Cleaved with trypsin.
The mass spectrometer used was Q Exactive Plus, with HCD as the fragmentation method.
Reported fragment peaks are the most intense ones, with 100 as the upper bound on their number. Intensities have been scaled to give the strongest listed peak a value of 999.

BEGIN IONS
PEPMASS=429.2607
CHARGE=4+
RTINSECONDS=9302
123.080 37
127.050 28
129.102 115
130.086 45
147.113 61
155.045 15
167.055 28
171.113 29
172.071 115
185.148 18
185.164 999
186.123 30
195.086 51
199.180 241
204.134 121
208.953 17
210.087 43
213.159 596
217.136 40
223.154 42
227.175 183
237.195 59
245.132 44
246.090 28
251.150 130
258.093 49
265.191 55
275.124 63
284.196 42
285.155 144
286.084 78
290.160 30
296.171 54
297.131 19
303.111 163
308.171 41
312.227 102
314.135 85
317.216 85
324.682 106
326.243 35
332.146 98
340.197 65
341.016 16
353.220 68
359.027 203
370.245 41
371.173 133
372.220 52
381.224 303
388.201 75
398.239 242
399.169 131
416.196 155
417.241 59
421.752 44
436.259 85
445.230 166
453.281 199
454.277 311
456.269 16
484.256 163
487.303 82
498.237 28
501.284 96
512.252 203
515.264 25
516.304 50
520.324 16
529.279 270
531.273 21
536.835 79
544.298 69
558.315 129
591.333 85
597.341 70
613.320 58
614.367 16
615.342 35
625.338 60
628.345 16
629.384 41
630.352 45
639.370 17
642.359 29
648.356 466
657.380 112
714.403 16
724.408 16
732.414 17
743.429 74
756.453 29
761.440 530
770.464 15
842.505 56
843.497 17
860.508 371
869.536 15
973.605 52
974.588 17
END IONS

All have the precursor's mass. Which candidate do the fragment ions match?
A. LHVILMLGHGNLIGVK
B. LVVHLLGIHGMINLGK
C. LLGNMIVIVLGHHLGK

LLGNMIVIVLGHHLGK, choice C. The number of matched b and y ions is 3 for A, 7 for B and 18 for C.

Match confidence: confident, 99%
Ion assignments: y1-H2O = 129.102 | y1-NH3 = 130.086 | y1 = 147.113 | y2-H2O = 186.123 | a2 = 199.180 | y2 = 204.134 | b2 = 227.175 | b3 = 284.196 | internal-LGN = 285.155 | y5++ = 296.171 | internal-GNM = 303.111 | internal-LGH = 308.171 | internal-VIV = 312.227 | y3 = 317.216 | y6++ = 324.682 | internal-IVI = 326.243 | internal-GHH = 332.146 | a4 = 370.245 | y7++ = 381.224 | b4 = 398.239 | internal-LGNM = 416.196 | internal-LGHH = 445.230 | y4 = 454.277 | y9++ = 487.303 | a5 = 501.284 | b5-NH3 = 512.252 | b5 = 529.279 | y10++ = 536.835 | y5 = 591.333 | a6 = 614.367 | b6-NH3 = 625.338 | b6 = 642.359 | y6 = 648.356 | b7-NH3 = 724.408 | y7 = 761.440 | y8 = 860.508